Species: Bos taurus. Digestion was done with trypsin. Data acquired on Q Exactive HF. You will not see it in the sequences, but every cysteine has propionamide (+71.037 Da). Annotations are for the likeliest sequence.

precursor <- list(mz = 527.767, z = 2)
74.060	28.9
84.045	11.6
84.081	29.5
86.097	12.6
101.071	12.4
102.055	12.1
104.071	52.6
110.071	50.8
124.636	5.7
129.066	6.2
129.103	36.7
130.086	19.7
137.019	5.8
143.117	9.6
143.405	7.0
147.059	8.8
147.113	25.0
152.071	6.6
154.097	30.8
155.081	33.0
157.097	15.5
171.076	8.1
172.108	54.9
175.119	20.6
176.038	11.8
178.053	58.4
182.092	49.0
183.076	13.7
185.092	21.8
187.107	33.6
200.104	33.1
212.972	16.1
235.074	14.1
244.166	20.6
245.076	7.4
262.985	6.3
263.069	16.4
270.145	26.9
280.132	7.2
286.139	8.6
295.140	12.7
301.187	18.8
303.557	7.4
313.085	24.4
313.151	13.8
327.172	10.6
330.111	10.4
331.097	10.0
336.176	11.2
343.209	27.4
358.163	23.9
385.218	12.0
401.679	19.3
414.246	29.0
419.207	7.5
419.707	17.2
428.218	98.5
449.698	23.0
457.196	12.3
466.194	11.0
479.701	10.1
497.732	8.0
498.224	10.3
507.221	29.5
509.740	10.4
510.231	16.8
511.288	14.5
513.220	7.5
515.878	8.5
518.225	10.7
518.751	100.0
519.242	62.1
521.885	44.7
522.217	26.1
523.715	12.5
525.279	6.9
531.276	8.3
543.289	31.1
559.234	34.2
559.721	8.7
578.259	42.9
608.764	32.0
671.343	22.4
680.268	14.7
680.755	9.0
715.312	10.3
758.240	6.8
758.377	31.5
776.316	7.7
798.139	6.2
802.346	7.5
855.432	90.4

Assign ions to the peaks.
84.045 imm. E-H2O, 101.071 a1, 102.055 imm. E, 172.108 a2, 175.119 y1, 182.092 b2-H2O, 183.076 b2-NH3, 200.104 b2, 280.132 b3-NH3, 295.140 int. PSQ-H2O, 313.151 int. PSQ, 327.172 y6-H2O++, 336.176 y6++, 343.209 y3, 414.246 y4, 419.707 y8-NH3++, 428.218 y8++, 525.279 y5-H2O, 543.289 y5, 671.343 y6, 758.377 y7, 855.432 y8

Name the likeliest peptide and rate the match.
QAPSQEAPAR 0.99